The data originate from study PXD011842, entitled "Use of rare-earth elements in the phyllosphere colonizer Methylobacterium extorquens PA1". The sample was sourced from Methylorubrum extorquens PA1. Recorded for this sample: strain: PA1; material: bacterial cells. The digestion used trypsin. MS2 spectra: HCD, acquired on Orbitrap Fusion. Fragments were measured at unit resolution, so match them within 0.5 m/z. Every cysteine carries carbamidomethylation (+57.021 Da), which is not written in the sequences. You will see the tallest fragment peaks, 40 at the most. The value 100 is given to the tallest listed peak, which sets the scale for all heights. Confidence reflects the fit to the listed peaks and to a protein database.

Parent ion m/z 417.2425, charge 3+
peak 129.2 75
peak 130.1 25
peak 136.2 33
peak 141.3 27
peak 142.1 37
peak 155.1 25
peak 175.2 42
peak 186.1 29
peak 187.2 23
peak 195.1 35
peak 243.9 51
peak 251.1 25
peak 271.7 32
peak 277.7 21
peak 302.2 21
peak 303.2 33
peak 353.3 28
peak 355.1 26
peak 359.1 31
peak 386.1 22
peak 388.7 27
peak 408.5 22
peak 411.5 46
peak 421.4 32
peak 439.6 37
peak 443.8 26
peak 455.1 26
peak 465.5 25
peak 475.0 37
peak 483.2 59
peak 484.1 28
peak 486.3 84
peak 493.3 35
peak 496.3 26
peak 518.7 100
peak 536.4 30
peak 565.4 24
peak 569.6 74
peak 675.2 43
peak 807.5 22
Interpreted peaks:
486.3: y(4)
243.9: y(4)²⁺
411.5: precursor-H2O³⁺
175.2: y(1)
195.1: y(3)²⁺
136.2: b(2)²⁺
496.3: b(4)
Shortlist:
- NRPKGPNPLTR (probable, 90%)
Chemical formula: C53H92N20O15 | Monoisotopic mass: 1248.7051 Da | Share of listed intensity explained: 22% | Order not fixed by the main ion series: N1-R2, P3-K4, G5-N7, L9-T10